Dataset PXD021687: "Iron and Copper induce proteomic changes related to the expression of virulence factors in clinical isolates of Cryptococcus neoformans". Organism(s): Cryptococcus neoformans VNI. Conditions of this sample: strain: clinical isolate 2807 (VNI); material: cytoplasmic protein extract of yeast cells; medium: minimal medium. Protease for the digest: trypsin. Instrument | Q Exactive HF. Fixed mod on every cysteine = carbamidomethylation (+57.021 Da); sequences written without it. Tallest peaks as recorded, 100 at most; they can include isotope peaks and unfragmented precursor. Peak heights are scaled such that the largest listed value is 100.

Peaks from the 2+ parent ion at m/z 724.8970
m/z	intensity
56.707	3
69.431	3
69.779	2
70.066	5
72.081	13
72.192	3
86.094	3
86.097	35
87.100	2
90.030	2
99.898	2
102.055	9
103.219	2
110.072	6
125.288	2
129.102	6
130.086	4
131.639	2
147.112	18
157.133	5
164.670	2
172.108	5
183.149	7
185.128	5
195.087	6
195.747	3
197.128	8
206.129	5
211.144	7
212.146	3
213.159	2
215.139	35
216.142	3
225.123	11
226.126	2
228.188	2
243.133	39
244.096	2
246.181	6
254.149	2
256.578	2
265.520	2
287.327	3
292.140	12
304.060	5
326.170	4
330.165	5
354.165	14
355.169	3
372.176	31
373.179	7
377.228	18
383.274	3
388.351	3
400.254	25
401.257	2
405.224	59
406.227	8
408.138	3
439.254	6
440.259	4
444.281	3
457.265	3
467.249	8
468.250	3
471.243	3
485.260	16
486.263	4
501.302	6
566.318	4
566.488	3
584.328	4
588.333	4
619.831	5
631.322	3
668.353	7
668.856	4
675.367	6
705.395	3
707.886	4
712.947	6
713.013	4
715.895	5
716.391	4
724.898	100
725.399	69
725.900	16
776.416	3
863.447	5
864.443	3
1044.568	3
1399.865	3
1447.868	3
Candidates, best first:
1) LPGHPELGFTPGVK (confident)
Precursor error: -2.0 ppm | Explained intensity: 57% | Backbone bonds with an ion: 9 of 13 | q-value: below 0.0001 | Species: Cryptococcus neoformans | Precursor neutral mass: 1447.779 Da
Ions assigned:
147.11: y1
246.18: y2
400.25: y4
501.30: y5
705.40: y7
1044.57: y10
619.83: y12 2+
668.35: y13 2+
211.14: b2
405.22: b4
631.32: b6
129.10: y1-H2O
130.09: y1-NH3
183.15: a2
377.23: a4
715.90: precursor-H2O 2+
724.90: precursor 2+
254.15: internal PGV
292.14: internal PGH
70.07: P immonium
72.08: V immonium
86.10: L/I immonium
102.06: E immonium
110.07: H immonium
87.10: L/I immonium isotope
401.26: y4 isotope
406.23: b4 isotope
668.86: y13 2+ isotope
716.39: precursor-H2O 2+ isotope
725.40: precursor 2+ isotope
725.90: precursor 2+ 2nd isotope
Likely interfering peptide: EIEIVSTSSGPTVK (2+, m/z 723.89): b2 243.13, b3 372.18, y4 444.28, b4 485.26, b5 584.33, y6 588.33, y7 675.37, y8 776.42, y9 863.45